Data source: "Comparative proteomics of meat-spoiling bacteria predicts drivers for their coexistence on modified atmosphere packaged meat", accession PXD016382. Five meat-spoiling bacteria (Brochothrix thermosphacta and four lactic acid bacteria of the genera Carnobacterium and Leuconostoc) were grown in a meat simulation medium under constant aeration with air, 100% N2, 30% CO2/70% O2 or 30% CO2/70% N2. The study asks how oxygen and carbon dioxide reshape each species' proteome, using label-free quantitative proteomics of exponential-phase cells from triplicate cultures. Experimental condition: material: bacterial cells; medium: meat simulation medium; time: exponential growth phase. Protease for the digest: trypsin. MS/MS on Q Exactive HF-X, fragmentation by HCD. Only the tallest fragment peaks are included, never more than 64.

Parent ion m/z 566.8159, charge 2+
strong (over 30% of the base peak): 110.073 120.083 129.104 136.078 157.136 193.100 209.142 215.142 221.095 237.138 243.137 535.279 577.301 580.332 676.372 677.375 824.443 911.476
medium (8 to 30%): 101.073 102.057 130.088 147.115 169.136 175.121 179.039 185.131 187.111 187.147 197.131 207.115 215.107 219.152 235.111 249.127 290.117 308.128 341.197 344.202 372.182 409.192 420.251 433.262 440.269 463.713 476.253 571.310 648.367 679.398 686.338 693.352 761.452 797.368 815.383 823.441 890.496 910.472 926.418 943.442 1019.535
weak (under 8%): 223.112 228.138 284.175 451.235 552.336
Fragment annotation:
- 147.12: y1
- 420.25: y4
- 535.28: y5
- 648.37: y6
- 761.45: y7
- 890.50: y8
- 1019.54: y9
- 243.14: b2
- 372.18: b3
- 129.10: y1-H2O
- 130.09: y1-NH3
- 215.14: a2
- 102.06: immonium E
Proposed peptide: IEELLDTTAK (99%)
Modifications: none
Chemical formula: C49H85N11O19
Monoisotopic mass: 1131.6023 Da
Precursor error: +13.2 ppm
Matched intensity: 19%
Cleavages seen: 7 of 9
Precursor neutral mass: 1131.617 Da